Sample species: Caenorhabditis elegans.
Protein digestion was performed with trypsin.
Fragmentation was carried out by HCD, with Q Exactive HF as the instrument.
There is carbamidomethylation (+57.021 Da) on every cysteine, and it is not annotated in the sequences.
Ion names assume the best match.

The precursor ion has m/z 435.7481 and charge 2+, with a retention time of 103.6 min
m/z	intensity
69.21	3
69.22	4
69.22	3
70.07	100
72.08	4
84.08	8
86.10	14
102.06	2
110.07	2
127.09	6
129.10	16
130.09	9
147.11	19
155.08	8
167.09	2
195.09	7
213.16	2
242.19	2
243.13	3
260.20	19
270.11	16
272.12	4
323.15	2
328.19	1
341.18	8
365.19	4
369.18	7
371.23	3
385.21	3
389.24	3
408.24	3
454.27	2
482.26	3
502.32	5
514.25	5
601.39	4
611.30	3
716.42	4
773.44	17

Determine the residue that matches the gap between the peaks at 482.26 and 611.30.
Peak-to-peak difference 129.04; matches glutamate (E), residue mass 129.04.

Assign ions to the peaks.
P immonium = 70.07, V immonium = 72.08, K-NH3 immonium = 84.08, L/I immonium = 86.10, E immonium = 102.06, a(2) = 127.09, y(1)-H2O = 129.10, y(1)-NH3 = 130.09, y(1) = 147.11, b(2) = 155.08, int VL = 213.16, y(2)-H2O = 242.19, int LE = 243.13, y(2) = 260.20, b(3) = 270.11, int GDV = 272.12, int DVL = 328.19, a(4) = 341.18, b(4) = 369.18, y(3)-H2O = 371.23, int GDVL = 385.21, y(3) = 389.24, a(5) = 454.27, b(5) = 482.26, y(4) = 502.32, y(5) = 601.39, b(6) = 611.30, y(6) = 716.42, y(7) = 773.44

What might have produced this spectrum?
PGDVLELK - high, 99%

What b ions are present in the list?
b2, b3, b4, b5 and b6.

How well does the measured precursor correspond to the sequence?
The error is -4.8 ppm relative to the theoretical m/z of 435.7502.